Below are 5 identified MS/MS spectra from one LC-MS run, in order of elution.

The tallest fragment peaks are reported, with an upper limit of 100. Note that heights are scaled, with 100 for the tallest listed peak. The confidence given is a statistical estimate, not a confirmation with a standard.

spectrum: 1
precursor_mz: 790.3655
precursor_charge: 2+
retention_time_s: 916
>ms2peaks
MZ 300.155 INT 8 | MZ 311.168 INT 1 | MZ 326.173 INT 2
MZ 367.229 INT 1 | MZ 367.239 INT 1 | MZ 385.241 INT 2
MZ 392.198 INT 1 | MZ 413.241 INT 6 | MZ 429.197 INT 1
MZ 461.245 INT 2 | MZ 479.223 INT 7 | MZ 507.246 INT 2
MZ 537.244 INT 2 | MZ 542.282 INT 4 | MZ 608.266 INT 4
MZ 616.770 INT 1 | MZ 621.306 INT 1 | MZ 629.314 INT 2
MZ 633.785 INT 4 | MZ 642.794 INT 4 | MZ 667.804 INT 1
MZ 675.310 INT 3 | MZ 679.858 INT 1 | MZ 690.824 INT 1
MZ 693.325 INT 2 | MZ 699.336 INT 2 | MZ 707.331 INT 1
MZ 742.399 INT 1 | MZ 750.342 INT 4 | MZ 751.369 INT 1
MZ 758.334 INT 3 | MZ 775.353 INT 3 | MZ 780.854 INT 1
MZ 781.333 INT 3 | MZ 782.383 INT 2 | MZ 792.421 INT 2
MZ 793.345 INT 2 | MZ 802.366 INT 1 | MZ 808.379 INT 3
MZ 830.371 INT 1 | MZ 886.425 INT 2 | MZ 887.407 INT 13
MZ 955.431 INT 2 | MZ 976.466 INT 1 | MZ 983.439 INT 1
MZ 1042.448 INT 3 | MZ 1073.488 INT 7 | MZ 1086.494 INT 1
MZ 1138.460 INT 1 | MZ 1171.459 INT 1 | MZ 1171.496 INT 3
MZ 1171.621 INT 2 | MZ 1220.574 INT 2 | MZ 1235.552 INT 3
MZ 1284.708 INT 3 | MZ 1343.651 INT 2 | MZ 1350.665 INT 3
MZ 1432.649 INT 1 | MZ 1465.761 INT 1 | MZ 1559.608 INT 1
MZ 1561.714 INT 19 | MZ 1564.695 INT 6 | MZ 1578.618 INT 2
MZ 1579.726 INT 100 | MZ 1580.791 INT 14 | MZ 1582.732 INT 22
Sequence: ETLYWHENFGQR (fairly confident)
Bond coverage: 6 of 11; Measured neutral mass: 1578.716 Da
Labelled peaks: 326.173 -> b3-H2O+; 507.246 -> b4+; 537.244 -> b8++; 621.306 -> y5+; 675.310 -> y10++; 693.325 -> b5+; 750.342 -> y6+; 830.371 -> b6+; 887.407 -> y7+; 1073.488 -> b8+; 1432.649 -> y11-H2O+; 1579.726 -> prec+

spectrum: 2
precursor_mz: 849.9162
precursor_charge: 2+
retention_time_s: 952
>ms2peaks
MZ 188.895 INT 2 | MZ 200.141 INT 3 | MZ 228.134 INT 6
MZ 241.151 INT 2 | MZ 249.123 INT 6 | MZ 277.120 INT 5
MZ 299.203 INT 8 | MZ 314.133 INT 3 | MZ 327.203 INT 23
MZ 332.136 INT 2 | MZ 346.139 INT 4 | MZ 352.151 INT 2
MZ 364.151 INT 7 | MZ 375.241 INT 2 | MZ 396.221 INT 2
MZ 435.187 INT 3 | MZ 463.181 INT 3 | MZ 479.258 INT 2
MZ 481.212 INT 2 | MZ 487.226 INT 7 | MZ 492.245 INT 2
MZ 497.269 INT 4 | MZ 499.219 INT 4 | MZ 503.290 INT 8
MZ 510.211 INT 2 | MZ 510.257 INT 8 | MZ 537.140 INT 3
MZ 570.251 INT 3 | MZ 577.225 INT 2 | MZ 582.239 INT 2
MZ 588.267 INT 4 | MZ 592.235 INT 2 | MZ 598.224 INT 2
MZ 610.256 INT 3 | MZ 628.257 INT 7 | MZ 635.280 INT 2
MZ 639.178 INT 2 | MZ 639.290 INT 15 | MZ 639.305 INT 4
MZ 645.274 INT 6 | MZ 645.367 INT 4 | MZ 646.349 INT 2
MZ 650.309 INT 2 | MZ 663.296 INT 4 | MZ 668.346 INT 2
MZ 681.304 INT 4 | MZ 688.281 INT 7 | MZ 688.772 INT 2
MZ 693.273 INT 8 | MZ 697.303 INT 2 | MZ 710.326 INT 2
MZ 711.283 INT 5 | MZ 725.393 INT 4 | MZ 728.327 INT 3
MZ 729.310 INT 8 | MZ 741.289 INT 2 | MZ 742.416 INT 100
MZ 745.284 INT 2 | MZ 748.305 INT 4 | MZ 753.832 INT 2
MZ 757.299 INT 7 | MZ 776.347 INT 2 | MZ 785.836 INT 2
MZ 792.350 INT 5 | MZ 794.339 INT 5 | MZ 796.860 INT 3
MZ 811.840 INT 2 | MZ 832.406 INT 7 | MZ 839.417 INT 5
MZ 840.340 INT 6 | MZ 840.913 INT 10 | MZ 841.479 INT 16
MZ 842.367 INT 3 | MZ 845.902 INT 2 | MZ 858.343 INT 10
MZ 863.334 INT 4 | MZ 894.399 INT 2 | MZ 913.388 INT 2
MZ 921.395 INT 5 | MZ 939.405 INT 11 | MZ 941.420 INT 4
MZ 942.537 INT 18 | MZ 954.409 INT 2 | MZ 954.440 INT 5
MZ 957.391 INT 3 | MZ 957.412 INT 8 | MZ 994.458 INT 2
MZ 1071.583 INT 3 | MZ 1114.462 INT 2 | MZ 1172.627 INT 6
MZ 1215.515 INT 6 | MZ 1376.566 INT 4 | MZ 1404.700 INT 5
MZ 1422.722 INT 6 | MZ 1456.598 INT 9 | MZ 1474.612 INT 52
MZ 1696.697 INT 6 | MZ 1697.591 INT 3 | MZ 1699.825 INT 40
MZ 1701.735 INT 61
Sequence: FESYTETVPAAGASLR (confident)
Bond coverage: 10 of 15; Measured neutral mass: 1697.818 Da
Labelled peaks: 249.123 -> a2+; 277.120 -> b2+; 346.139 -> b3-H2O+; 352.151 -> internal SYT; 364.151 -> b3+; 375.241 -> y3+; 503.290 -> y5+; 610.256 -> b5-H2O+; 628.257 -> b5+; 645.367 -> y7+; 668.346 -> y13++; 725.393 -> y8-NH3+; 729.310 -> a6+; 742.416 -> y8+; 757.299 -> b6+; 840.340 -> b7-H2O+; 840.913 -> prec-H2O++; 841.479 -> y9+; 858.343 -> b7+; 939.405 -> b8-H2O+; 942.537 -> y10+; 957.412 -> b8+; 1071.583 -> y11+; 1172.627 -> y12+; 1404.700 -> y14-H2O+; 1422.722 -> y14+

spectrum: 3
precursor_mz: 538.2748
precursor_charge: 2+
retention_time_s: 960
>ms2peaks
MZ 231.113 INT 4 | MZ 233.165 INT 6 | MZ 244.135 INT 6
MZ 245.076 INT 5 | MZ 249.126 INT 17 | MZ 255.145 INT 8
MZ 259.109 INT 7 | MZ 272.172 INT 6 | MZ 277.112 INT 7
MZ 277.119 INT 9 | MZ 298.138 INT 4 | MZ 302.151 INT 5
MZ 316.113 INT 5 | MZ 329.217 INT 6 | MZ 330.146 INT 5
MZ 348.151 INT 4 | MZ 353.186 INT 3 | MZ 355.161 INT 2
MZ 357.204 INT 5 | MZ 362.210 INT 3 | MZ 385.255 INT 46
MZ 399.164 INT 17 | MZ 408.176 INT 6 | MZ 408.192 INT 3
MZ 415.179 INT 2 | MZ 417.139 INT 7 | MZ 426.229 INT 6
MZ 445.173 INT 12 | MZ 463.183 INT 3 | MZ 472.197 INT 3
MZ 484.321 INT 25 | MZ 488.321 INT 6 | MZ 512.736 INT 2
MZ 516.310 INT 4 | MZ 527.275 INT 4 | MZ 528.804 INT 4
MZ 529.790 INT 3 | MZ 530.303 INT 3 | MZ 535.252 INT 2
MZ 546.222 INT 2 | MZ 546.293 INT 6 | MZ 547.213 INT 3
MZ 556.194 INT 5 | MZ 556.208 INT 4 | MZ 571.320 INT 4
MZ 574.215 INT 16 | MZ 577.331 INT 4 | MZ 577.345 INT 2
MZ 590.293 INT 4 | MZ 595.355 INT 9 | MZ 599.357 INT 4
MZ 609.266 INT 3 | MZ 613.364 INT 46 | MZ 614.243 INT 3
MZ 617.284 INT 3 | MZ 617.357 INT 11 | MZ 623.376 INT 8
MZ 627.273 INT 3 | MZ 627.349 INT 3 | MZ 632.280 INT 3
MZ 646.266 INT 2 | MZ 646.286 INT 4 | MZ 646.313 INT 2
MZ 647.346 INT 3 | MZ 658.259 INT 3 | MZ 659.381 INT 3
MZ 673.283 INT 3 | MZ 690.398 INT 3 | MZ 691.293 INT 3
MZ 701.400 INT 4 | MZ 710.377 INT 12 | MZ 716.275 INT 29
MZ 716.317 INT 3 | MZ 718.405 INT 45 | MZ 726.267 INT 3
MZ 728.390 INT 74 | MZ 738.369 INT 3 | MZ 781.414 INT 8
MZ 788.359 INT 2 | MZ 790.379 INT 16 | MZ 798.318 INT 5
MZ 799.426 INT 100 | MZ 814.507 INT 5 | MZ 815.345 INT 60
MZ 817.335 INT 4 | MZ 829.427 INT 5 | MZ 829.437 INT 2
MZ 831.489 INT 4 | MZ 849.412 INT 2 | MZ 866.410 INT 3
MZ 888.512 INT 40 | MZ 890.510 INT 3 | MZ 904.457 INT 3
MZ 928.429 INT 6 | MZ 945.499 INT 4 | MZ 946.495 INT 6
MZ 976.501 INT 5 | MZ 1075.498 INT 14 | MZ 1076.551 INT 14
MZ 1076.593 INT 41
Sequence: EFADEVLPR (confident)
Bond coverage: 7 of 8; Measured neutral mass: 1074.535 Da
Labelled peaks: 245.076 -> internal DE; 249.126 -> a2+; 255.145 -> y2-NH3+; 259.109 -> b2-H2O+; 272.172 -> y2+; 277.119 -> b2+; 316.113 -> internal ADE; 330.146 -> b3-H2O+; 348.151 -> b3+; 385.255 -> y3+; 415.179 -> internal ADEV; 445.173 -> b4-H2O+; 463.183 -> b4+; 484.321 -> y4+; 574.215 -> b5-H2O+; 595.355 -> y5-H2O+; 613.364 -> y5+; 673.283 -> b6-H2O+; 691.293 -> b6+; 710.377 -> y6-H2O+; 728.390 -> y6+; 781.414 -> y7-H2O+; 799.426 -> y7+; 946.495 -> y8+
Likely interfering peptide: SVGITETVLR/2 at m/z 537.81, with 488.321 -> y4+; 617.357 -> y5+; 718.405 -> y6+; 831.489 -> y7+; 888.512 -> y8+

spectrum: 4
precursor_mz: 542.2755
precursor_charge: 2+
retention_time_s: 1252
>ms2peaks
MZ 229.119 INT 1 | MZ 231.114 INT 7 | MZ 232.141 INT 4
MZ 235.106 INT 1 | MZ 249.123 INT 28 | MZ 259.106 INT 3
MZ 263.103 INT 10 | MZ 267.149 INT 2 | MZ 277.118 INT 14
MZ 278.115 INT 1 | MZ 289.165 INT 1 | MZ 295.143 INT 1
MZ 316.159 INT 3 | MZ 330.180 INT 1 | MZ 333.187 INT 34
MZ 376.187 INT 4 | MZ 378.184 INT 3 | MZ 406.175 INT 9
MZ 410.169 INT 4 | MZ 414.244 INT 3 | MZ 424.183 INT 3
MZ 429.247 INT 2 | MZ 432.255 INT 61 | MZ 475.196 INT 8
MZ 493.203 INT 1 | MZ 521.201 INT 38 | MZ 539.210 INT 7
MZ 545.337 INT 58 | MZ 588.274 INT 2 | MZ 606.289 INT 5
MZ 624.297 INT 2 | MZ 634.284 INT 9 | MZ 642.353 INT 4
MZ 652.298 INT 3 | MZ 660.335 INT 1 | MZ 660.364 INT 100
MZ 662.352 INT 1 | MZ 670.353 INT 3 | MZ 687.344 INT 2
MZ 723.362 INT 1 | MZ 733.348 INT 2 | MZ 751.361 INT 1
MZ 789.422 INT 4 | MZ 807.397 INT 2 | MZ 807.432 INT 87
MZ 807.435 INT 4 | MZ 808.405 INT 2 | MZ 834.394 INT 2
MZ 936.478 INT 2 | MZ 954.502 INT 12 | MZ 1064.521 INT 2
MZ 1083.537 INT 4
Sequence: EFFDLVTGR (confident)
Bond coverage: 7 of 8; Measured neutral mass: 1082.536 Da
Labelled peaks: 229.119 -> internal DL; 232.141 -> y2+; 235.106 -> internal FD-CO; 249.123 -> a2+; 259.106 -> b2-H2O+; 263.103 -> internal FD; 267.149 -> internal FF-CO; 277.118 -> b2+; 295.143 -> internal FF; 316.159 -> y3-NH3+; 333.187 -> y3+; 376.187 -> internal FDL; 406.175 -> b3-H2O+; 410.169 -> internal FFD; 414.244 -> y4-H2O+; 424.183 -> b3+; 432.255 -> y4+; 521.201 -> b4-H2O+; 539.210 -> b4+; 545.337 -> y5+; 624.297 -> a5+; 634.284 -> b5-H2O+; 642.353 -> y6-H2O+; 652.298 -> b5+; 660.364 -> y6+; 733.348 -> b6-H2O+; 751.361 -> b6+; 789.422 -> y7-H2O+; 807.435 -> y7+; 834.394 -> b7-H2O+; 936.478 -> y8-H2O+; 954.502 -> y8+; 1083.537 -> prec+

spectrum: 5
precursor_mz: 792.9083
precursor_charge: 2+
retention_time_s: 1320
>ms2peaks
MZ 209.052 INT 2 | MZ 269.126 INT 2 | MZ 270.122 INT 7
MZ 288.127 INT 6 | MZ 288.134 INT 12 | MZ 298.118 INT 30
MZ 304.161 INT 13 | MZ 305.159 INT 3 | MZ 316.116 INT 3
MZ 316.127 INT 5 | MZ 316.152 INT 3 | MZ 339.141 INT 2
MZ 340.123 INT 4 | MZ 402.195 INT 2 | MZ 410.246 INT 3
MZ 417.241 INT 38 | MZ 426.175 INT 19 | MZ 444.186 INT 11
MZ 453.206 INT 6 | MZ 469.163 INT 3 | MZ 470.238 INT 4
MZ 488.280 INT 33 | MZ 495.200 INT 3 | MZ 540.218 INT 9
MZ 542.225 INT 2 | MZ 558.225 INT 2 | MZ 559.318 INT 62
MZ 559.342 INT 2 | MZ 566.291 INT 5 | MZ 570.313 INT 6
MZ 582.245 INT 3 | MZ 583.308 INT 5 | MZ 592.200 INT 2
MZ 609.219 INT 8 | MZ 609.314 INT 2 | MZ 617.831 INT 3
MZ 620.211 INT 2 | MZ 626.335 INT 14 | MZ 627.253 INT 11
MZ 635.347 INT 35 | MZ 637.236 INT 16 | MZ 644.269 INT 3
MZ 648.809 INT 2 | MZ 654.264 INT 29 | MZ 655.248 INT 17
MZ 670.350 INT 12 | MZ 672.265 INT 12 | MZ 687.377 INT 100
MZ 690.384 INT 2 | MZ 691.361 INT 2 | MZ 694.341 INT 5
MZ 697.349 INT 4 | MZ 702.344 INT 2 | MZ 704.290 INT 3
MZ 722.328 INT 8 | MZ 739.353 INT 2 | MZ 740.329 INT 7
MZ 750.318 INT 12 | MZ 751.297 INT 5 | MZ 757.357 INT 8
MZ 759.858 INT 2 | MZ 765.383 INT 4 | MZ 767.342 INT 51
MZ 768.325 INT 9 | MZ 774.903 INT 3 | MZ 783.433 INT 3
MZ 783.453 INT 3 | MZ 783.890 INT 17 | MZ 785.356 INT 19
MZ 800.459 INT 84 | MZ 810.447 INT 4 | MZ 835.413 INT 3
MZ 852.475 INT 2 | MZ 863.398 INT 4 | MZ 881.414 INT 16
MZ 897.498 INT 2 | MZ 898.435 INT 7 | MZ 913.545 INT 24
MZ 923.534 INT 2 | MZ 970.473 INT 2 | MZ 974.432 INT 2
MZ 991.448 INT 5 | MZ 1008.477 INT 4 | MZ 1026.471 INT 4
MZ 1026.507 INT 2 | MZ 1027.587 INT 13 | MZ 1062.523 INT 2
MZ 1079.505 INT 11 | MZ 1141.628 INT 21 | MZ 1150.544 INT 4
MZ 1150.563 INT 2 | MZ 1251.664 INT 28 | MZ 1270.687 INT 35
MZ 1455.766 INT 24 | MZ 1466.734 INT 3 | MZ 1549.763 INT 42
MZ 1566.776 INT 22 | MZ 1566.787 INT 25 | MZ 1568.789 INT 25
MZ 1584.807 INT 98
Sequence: EWQNNLLQAALER (confident)
Bond coverage: 11 of 12; Measured neutral mass: 1583.802 Da
Labelled peaks: 288.134 -> a2+; 298.118 -> b2-H2O+; 304.161 -> y2+; 316.127 -> b2+; 417.241 -> y3+; 426.175 -> b3-H2O+; 444.186 -> b3+; 470.238 -> internal QNNL; 488.280 -> y4+; 540.218 -> b4-H2O+; 558.225 -> b4+; 559.318 -> y5+; 626.335 -> y11-H2O++; 635.347 -> y11++; 654.264 -> b5-H2O+; 655.248 -> b5-NH3+; 670.350 -> y6-NH3+; 672.265 -> b5+; 687.377 -> y6+; 757.357 -> a6+; 767.342 -> b6-H2O+; 768.325 -> b6-NH3+; 783.433 -> y7-NH3+; 785.356 -> b6+; 800.459 -> y7+; 881.414 -> b7-NH3+; 898.435 -> b7+; 913.545 -> y8+; 1008.477 -> b8-H2O+; 1026.507 -> b8+; 1027.587 -> y9+; 1141.628 -> y10+; 1150.563 -> b10-H2O+; 1251.664 -> y11-H2O+; 1455.766 -> y12+; 1584.807 -> prec+

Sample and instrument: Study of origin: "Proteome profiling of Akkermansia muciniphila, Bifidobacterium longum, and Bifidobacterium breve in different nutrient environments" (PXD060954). The sample originates from Akkermansia muciniphila ATCC BAA-835. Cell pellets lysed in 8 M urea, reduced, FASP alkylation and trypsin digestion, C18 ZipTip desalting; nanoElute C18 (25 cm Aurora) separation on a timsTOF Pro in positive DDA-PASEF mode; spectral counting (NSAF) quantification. Experimental condition: strain: ATCC BAA-835; treatment: monoculture; medium: BHI base medium; material: cell pellet; time: 24 h. Proteolytic enzyme: trypsin. Instrument of acquisition: timsTOF Pro.